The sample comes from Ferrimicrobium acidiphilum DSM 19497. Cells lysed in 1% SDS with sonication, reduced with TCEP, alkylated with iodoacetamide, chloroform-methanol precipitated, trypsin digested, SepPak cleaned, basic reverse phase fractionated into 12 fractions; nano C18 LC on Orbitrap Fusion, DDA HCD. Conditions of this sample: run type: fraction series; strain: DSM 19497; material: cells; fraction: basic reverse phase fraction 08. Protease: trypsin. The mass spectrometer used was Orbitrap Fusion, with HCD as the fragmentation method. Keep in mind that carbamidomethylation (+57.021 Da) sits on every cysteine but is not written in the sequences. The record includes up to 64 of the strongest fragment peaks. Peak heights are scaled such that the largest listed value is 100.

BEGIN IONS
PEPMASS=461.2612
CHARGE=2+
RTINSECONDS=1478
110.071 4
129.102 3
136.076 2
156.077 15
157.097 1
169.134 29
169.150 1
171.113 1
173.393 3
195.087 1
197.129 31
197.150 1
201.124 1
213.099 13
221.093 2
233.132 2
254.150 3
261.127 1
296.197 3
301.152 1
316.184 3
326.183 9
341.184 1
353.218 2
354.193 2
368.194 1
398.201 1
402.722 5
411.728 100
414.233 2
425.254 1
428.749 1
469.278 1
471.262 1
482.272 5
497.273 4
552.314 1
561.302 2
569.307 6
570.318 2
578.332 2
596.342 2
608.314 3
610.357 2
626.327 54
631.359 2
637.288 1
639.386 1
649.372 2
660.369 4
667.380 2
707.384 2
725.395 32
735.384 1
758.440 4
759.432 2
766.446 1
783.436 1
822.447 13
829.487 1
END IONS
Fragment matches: y1 +H at 156.08, y2 +G at 213.10, y3 +L at 326.18, y4 +V at 425.25, y5 +G at 482.27, y6 +S at 569.31, y7 +G at 626.33, y8 +V at 725.40, y9 +P at 822.45, y9^2 at 411.73, b2 +VP at 197.13, b3 +V at 296.20, b4 +G at 353.22, b6 +SG at 497.27, b7 +V at 596.34, b9 +LG at 766.45, y2-18 at 195.09, y7-18 at 608.31, y8-18 at 707.38, y8-18^2 at 354.19, y9-18^2 at 402.72, b7-18 at 578.33, a2 at 169.13, a6 at 469.28, internal VG-28 at 129.10, internal VG at 157.10, internal LG at 171.11, internal PVG at 254.15, internal VGSG at 301.15, internal PVGS at 341.18, internal PVGSG at 398.20, imm(H) at 110.07
Possible identities:
1. VPVGSGVLGH: 99%
Molecular formula: C41H68N12O12; Calculated mass: 920.5080 Da; Precursor error: -0.1 ppm; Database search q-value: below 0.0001; From protein: ATP synthase subunit beta (atpD1, A0A0D8FYN2); Position in protein: 97-106; Species: Ferrimicrobium acidiphilum; Cleavage: one end was not made by the enzyme; Residues whose order the peaks leave open: none